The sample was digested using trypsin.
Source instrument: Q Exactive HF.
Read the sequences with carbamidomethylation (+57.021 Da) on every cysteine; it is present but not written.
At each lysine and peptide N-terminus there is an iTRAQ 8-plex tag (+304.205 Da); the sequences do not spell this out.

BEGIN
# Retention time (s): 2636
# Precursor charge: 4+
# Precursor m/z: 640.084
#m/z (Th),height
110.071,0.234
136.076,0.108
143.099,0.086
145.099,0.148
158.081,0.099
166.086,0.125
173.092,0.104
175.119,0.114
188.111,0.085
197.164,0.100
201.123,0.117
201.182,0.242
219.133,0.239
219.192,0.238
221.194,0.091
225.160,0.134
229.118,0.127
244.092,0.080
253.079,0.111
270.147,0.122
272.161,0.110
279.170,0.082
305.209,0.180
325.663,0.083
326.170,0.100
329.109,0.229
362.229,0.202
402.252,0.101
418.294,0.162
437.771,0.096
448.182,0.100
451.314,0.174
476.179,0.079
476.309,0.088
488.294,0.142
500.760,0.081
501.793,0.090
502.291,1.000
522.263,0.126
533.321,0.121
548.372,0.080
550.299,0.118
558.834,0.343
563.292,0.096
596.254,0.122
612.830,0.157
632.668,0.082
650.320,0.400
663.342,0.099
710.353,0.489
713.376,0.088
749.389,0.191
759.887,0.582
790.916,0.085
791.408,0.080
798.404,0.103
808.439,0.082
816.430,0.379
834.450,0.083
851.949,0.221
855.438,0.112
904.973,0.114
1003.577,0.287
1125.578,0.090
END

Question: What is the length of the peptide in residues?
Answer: 16 residues.

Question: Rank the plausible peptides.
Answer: GCQVVEDQLVEEMKER
Match confidence: 0.99

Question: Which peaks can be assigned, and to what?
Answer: y1 = 175.12; intact tag = 305.21; b1 = 362.23; b2 = 522.26; y6^2 = 563.29; y7^2 = 612.83; b3 = 650.32; b4 = 749.39; y10^2 = 790.92; y11^2 = 855.44; y12^2 = 904.97; y6 = 1125.58

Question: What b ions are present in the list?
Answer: b1, b2, b3 and b4.

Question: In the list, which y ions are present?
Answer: y1, y6, y7, y10, y11 and y12.